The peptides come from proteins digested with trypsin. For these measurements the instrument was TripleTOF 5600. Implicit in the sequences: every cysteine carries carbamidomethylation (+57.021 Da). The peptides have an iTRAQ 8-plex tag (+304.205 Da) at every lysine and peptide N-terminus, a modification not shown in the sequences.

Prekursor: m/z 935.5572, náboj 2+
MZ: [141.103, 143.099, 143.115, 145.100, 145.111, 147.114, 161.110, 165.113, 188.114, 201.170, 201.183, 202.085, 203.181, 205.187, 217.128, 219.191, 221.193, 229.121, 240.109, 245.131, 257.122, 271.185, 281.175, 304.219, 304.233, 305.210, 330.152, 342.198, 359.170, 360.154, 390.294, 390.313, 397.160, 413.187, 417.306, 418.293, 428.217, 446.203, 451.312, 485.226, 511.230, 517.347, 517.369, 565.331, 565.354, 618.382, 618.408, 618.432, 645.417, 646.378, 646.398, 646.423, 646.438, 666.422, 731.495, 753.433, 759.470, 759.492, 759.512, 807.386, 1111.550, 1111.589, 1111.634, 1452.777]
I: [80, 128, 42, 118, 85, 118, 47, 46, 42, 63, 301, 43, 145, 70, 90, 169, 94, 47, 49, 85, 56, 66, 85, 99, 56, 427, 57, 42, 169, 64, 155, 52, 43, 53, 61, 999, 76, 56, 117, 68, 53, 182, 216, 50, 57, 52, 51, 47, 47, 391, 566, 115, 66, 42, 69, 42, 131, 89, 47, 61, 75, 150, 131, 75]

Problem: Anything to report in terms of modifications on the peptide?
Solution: No, none.

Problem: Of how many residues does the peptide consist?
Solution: Residue count: 11.

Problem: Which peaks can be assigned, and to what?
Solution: 451.312 = y_1 +K | 565.354 = y_2 +N | 753.433 = y_4 +ST | 1111.589 = y_7 +PFN | 1452.777 = y_10 +VEI | 418.293 = b_1 +I | 517.369 = b_2 +V | 646.398 = b_3 +E | 759.492 = b_4 +I | 390.294 = a_1 | 618.408 = a_3 | 342.198 = internal VEI | 359.170 = internal PFN | 305.210 = whole tag

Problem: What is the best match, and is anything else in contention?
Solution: IVEIPFNSTNK, near certain

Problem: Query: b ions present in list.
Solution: b1, b2, b3 and b4.

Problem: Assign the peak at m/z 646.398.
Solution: The peak at m/z 646.398 is the ion b_3, which here means the first 3 residues (IVE), charge 1+.